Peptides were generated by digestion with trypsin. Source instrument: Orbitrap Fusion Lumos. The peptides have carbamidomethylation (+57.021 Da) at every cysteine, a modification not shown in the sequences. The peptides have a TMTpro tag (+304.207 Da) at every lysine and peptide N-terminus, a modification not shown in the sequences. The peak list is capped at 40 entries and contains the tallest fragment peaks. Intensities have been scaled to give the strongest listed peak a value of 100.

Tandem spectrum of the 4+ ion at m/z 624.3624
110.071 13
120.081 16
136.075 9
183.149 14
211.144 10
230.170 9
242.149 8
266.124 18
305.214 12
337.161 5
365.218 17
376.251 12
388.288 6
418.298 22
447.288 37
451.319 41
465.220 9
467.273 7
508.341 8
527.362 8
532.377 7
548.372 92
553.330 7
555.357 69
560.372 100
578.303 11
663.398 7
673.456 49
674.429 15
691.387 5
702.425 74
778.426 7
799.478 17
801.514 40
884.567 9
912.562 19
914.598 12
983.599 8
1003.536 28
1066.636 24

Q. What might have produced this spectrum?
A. AALLQLLAQHQPQDDPK, 99%

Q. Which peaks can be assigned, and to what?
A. 451.319 y1 +K; 548.372 y2 +P; 663.398 y3 +D; 778.426 y4 +D; 1003.536 y6 +PQ; 376.251 b1 +A; 447.288 b2 +A; 560.372 b3 +L; 673.456 b4 +L; 801.514 b5 +Q; 914.598 b6 +L; 532.377 a3; 242.149 internal LQ; 266.124 internal QH; 337.161 internal AQH; 465.220 internal AQHQ; 110.071 immonium H; 305.214 cleaved tag